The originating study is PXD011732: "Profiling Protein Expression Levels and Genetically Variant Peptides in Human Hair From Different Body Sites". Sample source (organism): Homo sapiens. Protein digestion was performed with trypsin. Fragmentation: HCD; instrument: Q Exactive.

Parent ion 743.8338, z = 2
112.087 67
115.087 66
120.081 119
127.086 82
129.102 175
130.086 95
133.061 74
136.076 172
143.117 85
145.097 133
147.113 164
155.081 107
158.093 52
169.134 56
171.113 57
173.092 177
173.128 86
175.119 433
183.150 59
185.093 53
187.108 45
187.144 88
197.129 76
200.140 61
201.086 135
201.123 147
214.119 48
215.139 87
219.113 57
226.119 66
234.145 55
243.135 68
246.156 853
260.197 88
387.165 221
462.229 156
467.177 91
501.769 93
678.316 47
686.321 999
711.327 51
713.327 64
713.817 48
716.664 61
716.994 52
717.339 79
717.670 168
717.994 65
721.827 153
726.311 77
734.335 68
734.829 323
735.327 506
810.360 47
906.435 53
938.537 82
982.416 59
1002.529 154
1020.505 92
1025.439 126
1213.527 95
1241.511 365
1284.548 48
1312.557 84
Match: unassigned